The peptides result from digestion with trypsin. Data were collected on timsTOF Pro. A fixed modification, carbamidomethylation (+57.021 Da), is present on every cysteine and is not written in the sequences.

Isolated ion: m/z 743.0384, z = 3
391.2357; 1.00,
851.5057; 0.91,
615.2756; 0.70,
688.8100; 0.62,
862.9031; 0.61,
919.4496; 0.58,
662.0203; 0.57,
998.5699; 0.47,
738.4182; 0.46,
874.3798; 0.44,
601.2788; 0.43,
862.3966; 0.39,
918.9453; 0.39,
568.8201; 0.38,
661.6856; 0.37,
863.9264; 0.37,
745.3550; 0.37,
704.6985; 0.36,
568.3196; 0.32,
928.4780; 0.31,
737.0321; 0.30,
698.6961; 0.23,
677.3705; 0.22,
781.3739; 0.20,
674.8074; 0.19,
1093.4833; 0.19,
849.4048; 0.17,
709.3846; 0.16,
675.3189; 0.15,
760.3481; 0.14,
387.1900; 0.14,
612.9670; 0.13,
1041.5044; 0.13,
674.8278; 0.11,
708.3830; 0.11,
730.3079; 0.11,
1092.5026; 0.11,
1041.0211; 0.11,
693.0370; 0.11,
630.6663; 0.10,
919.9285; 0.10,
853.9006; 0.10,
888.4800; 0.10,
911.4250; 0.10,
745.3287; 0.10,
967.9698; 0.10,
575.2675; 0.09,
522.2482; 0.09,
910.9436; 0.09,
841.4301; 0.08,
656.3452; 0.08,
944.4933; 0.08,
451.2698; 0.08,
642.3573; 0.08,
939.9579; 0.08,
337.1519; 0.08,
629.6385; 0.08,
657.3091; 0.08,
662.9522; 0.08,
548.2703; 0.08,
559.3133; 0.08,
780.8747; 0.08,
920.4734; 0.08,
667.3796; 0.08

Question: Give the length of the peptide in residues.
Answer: The peptide has 18 residues.

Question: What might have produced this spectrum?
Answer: DEKKEEDAFHFIAYIPFK [99%]

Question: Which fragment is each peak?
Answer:
387.1900: internal-KEE
391.2357: y3
568.3196: y9^2
568.8201: y9^2 13C
615.2756: b10^2
661.6856: y16^3
662.0203: y16^3 13C
667.3796: y5
677.3705: y11^2
688.8100: b11^2
704.6985: y17^3
737.0321: parent-18^3
738.4182: y6
745.3550: b12^2
780.8747: b13^2
851.5057: y7
853.9006: b14-17^2
862.3966: b14^2
862.9031: b14^2 13C
863.9264: y14^2
874.3798: b7
918.9453: b15^2
919.4496: y15-17^2
998.5699: y8